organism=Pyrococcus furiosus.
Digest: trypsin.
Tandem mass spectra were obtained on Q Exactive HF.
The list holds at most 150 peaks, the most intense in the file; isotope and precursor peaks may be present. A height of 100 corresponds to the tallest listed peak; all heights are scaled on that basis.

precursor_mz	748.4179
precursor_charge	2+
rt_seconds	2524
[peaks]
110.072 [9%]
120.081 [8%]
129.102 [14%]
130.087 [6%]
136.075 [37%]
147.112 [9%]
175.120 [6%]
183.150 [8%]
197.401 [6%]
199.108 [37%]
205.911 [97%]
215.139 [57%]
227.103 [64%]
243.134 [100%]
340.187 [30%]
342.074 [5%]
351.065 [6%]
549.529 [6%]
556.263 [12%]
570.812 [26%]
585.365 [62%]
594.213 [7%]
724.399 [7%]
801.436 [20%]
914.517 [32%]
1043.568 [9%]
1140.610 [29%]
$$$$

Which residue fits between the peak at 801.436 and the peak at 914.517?
They sit 113.081 apart, and that matches leucine or isoleucine (L/I) (residue mass 113.084).

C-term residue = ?
Lysine (K).

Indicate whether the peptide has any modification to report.
The answer is no.

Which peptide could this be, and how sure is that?
LELPELSEPEIVK
Reliability: 0.99

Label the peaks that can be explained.
129.102 -> y1-18 | 130.087 -> y1-17 | 147.112 -> y1 | 199.108 -> int PE-28 | 215.139 -> a2 | 227.103 -> int PE | 243.134 -> b2 | 340.187 -> int ELP | 556.263 -> int PELSE | 570.812 -> y10^2 | 585.365 -> y5 | 801.436 -> y7 | 914.517 -> y8 | 1043.568 -> y9 | 1140.610 -> y10

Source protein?
Probable glycine dehydrogenase (decarboxylating) subunit 2 (gcvPB, Q8TZJ2), residues 46 to 58.

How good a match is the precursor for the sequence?
The deviation from the calculated m/z of 748.4163 is +2.1 ppm.